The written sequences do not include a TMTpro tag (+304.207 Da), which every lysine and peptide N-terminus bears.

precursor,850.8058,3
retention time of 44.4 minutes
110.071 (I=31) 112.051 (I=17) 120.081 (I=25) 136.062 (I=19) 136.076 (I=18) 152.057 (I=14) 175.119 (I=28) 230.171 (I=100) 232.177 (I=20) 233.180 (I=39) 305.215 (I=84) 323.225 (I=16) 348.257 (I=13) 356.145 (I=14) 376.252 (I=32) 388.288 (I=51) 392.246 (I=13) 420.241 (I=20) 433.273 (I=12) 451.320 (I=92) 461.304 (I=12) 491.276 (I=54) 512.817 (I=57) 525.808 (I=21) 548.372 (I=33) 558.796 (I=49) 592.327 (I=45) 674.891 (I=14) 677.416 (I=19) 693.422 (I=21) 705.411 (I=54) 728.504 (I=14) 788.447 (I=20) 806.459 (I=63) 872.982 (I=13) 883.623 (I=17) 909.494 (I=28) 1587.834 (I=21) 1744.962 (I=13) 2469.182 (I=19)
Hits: {"ADTLTPEECQQFKK": "99%"}
Modified residues: only the fixed ones
Chemical formula: C94[13C]21H187N21[15N]6O34S
Theoretical neutral mass: 2549.3981 Da
Mass error: -1.0 ppm
Matched intensity: 45%
Bond coverage: 7 of 13
Taxon: Homo sapiens
Assignments: 451.320 -> y1 | 883.623 -> y2 | 1744.962 -> y9 | 872.982 -> y9²⁺ | 376.252 -> b1 | 491.276 -> b2 | 592.327 -> b3 | 705.411 -> b4 | 806.459 -> b5 | 788.447 -> b5-H2O | 348.257 -> a1 | 677.416 -> a4 | 356.145 -> internal PEE | 120.081 -> imm F | 305.215 -> cleaved tag

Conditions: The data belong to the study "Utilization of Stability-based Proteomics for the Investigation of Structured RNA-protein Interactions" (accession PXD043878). Sample source (organism): Homo sapiens. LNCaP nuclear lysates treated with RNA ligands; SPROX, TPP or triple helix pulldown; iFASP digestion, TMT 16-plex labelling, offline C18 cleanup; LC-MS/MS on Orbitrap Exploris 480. Sample details: strain: LNCaP; material: nuclear lysate. Digested with trypsin. Spectra were acquired by HCD fragmentation; the instrument was Orbitrap Exploris 480.